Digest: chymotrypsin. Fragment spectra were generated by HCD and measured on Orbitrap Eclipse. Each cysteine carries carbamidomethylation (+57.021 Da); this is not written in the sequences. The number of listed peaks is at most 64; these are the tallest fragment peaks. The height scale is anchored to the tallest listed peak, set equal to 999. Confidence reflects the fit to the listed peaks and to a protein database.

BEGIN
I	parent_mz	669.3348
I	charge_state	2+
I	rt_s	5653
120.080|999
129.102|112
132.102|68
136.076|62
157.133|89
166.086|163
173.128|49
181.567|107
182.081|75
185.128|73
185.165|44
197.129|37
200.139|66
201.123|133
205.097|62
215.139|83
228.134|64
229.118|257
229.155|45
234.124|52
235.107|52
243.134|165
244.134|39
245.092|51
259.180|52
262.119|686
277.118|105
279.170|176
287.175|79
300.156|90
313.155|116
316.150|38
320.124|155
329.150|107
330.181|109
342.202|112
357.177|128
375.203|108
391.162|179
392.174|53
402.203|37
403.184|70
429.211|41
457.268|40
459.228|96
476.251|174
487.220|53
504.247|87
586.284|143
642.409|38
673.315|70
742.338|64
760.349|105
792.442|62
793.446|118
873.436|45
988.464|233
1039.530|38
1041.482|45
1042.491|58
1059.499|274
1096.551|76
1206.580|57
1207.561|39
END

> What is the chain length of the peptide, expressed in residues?
Number of residues: 12.

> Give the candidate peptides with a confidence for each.
KNDEVSSLDAFL
Probability correct: 0.99

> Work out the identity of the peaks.
120.08 is imm(F); 1059.50 is b(10); 988.46 is b(9); 279.17 is y(2); 586.28 is b(5); 330.18 is a(3); 760.35 is b(7); 300.16 is int(LDA); 673.32 is b(6); 403.18 is int(EVSS); 132.10 is y(1); 742.34 is b(7)-H2O; 1042.49 is b(10)-H2O isotope; 1206.58 is b(11); 487.22 is b(4); 873.44 is b(8); 1041.48 is b(10)-H2O; 316.15 is int(EVS)